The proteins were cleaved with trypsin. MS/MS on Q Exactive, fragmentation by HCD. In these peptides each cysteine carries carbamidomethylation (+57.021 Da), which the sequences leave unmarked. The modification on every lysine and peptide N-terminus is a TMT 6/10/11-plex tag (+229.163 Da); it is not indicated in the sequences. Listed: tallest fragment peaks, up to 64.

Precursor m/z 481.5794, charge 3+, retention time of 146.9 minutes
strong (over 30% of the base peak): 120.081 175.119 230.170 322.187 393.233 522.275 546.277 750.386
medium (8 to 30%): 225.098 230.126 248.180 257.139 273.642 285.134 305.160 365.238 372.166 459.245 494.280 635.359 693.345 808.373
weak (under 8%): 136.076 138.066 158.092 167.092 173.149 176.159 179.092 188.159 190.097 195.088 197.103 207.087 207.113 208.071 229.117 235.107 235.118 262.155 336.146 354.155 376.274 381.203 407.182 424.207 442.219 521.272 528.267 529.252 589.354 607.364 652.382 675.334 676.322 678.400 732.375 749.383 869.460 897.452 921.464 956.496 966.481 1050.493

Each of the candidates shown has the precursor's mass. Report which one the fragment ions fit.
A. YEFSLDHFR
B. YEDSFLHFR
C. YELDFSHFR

Answer: C
The matched b and y ions number 9 for A, 8 for B and 15 for C.

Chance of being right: 99%
Fragment ions: 120.081 is immonium F; 136.076 is immonium Y; 158.092 is y1-NH3; 175.119 is y1; 197.103 is int. SH-CO; 207.087 is int. SH-H2O; 207.113 is int. FS-CO; 225.098 is int. SH; 229.117 is int. LD; 230.126 is y3++; 230.170 is whole tag; 235.107 is int. FS; 257.139 is int. HF-CO; 273.642 is y4++; 285.134 is int. HF; 305.160 is y2-NH3; 322.187 is y2; 354.155 is int. FSH-H2O; 365.238 is a1; 372.166 is int. FSH; 393.233 is b1; 442.219 is y3-NH3; 459.245 is y3; 494.280 is a2; 522.275 is b2; 528.267 is y4-H2O; 529.252 is y4-NH3; 546.277 is y4; 607.364 is a3; 635.359 is b3; 675.334 is y5-H2O; 676.322 is y5-NH3; 693.345 is y5; 732.375 is b4-H2O; 750.386 is b4; 808.373 is y6; 869.460 is a5; 897.452 is b5; 921.464 is y7; 966.481 is b6-H2O; 1050.493 is y8